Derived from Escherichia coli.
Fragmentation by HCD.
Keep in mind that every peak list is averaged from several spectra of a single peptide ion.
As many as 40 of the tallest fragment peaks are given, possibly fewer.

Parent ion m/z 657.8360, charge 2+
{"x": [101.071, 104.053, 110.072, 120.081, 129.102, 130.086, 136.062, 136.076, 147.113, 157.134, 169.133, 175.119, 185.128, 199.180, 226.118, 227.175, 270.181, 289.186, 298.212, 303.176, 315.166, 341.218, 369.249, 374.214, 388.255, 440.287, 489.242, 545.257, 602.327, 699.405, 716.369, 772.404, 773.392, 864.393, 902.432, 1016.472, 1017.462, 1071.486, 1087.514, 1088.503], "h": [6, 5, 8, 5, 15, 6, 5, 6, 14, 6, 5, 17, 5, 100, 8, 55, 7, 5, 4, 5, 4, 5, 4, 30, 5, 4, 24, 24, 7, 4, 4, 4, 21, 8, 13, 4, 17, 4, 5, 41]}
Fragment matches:
- 199.180: a_2
- 227.175: b_2
- 1088.503: y_10
- 374.214: y_3
- 489.242: y_4
- 773.392: y_7
- 175.119: y_1
- 1017.462: y_9
- 902.432: y_8
- 602.327: y_5
- 157.134: LA-CO internal
- 101.071: immonium Q
- 185.128: LA internal
- 303.176: y_2
- 298.212: b_3
- 716.369: y_6
First choice: LLADEGNIN[Deamidated]AQR
Confidence: confident, 99%
Molecular formula: C54H91N17O21